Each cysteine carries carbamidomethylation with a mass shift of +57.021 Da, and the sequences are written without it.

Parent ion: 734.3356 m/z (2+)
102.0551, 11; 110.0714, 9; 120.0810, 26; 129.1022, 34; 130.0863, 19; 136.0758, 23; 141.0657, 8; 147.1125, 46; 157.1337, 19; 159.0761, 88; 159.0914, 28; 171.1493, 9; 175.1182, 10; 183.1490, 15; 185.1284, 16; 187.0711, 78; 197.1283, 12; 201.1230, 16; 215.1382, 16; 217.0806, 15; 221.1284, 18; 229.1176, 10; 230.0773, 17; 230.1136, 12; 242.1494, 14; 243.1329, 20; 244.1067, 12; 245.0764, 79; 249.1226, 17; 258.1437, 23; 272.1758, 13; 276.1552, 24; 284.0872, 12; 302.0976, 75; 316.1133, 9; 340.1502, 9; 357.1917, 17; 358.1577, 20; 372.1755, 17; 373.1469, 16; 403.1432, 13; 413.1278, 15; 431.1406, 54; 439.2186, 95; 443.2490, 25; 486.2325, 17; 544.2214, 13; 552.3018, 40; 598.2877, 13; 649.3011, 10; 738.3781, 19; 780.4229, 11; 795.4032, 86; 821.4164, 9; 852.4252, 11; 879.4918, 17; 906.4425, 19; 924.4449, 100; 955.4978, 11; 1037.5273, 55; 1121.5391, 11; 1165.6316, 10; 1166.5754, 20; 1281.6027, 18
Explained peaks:
924.4449 y_7
439.2186 y_3
159.0761 a_2
795.4032 y_6
245.0764 int DE
187.0711 b_2
302.0976 b_3
1037.5273 y_8
431.1406 b_4
147.1125 y_1
552.3018 y_4
129.1022 y_1-18
159.0914 W immonium
276.1552 y_2
136.0758 Y immonium
258.1437 y_2-18
243.1329 int EL
358.1577 int DEL
1166.5754 y_9
738.3781 y_5
130.0863 y_1-17
906.4425 y_7-18
1281.6027 y_10
357.1917 int GWI
372.1755 int ELE
486.2325 int LEGW
215.1382 int EL-28
373.1469 int EGW
413.1278 b_4-18
217.0806 int DE-28
403.1432 a_4
544.2214 b_5
244.1067 int GW
284.0872 b_3-18
102.0551 E immonium
316.1133 int ADE
340.1502 int DEL-18
Peptide: DADELEGWIYEK
Confidence: 0.99
Elemental formula: C66H94N14O24; Precursor mass error: +0.1 ppm; Backbone bonds with an ion: 10 of 11; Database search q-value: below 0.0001; Precursor neutral mass: 1466.657 Da

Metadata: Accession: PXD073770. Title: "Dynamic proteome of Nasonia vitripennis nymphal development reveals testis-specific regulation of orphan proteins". Origin (species): Nasonia vitripennis. The enzyme used for digestion was trypsin. MS/MS acquired on Q Exactive HF.